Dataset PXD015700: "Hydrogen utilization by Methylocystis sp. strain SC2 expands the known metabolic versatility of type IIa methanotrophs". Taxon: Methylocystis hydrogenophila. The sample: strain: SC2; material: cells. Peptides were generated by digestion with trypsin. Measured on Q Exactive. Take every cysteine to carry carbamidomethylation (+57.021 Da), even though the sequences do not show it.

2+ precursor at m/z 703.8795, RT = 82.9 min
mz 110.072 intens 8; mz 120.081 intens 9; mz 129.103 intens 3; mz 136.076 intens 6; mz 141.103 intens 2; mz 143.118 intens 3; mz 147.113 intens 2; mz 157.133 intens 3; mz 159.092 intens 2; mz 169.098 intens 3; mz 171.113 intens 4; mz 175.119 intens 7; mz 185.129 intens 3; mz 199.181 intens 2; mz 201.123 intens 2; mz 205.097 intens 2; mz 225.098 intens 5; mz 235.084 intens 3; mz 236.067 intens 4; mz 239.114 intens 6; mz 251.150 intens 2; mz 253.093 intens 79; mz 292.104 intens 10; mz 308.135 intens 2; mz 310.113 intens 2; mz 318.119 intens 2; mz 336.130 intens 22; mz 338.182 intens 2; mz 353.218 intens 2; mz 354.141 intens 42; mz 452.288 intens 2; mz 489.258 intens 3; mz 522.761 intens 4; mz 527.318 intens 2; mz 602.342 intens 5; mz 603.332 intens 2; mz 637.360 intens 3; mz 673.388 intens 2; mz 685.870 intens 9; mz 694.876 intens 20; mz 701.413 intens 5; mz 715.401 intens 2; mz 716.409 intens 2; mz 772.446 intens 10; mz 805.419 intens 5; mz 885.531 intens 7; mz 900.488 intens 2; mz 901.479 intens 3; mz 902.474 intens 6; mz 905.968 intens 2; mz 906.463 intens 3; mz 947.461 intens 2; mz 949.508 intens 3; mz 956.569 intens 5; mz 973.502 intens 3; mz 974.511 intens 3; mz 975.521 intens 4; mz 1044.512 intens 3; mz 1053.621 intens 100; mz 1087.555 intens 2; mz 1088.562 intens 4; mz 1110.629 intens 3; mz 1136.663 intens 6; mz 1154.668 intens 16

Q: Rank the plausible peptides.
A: DHTPALAVLGWAR
Match probability: 99%
Close rivals: -

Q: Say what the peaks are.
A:
| m/z | ion |
|---|---|
| 110.07 | imm(H) |
| 141.10 | internal PA-CO |
| 143.12 | internal AV-CO |
| 157.13 | internal AL-CO |
| 159.09 | imm(W) |
| 169.10 | internal PA |
| 171.11 | internal AV |
| 175.12 | y(1) |
| 185.13 | internal AL |
| 225.10 | a(2) |
| 235.08 | b(2)-H2O |
| 239.11 | internal HT |
| 253.09 | b(2) |
| 336.13 | b(3)-H2O |
| 353.22 | internal PALA |
| 354.14 | b(3) |
| 452.29 | internal PALAV |
| 489.26 | y(4) |
| 527.32 | y(10)++ |
| 602.34 | y(5) |
| 637.36 | y(12)-H2O++ |
| 694.88 | precursor-H2O++ |
| 701.41 | y(6) |
| 772.45 | y(7) |
| 805.42 | b(8) |
| 885.53 | y(8) |
| 900.49 | b(9)-H2O |
| 956.57 | y(9) |
| 975.52 | b(10) |
| 1053.62 | y(10) |
| 1136.66 | y(11)-H2O |
| 1154.67 | y(11) |

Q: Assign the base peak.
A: The peak at m/z 1053.621 is y(10): the last 10 residues (PALAVLGWAR), charge 1+.

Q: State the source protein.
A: Transcriptional regulator (F7D13_11610, A0ABX6EIP0, Methylocystis rosea), residues 200 to 212 (shared; other genes: 1).